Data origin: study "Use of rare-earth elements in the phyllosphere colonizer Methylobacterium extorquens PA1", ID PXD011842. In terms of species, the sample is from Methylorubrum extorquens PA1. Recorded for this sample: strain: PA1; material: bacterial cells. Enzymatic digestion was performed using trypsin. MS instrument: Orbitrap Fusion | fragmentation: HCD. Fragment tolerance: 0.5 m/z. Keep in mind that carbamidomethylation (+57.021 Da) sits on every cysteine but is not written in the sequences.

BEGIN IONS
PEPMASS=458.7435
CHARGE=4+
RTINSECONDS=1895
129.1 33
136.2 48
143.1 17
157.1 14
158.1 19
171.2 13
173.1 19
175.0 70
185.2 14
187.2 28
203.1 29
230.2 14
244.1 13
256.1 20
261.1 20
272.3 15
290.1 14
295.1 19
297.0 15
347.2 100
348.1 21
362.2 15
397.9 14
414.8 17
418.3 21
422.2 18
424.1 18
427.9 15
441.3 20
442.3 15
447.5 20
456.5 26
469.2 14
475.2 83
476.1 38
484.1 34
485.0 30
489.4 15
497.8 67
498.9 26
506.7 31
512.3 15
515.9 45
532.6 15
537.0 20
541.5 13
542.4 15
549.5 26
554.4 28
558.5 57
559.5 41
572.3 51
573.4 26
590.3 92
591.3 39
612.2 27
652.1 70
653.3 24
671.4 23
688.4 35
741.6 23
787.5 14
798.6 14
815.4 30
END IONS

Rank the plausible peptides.
VRIDKESTTIVDGAGDR
Assignment confidence: 99%
Close rivals: none found

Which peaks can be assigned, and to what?
y1: 175.0
y2: 290.1
y3: 347.2
y4: 418.3
y5: 475.2
y6: 590.3
b2: 256.1
b3(2+): 185.2
b4: 484.1
b6: 741.6
b9(2+): 515.9
b10(2+): 572.3
y6 iso1: 591.3

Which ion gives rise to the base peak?
The m/z 347.2 peak is y3, meaning the last 3 residues (GDR), charge 1+.

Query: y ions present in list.
y1, y2, y3, y4, y5 and y6.

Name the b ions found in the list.
b2, b3, b4, b6, b9 and b10.

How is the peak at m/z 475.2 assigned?
It is y5 at m/z 475.2: the last 5 residues (GAGDR), charge 1+.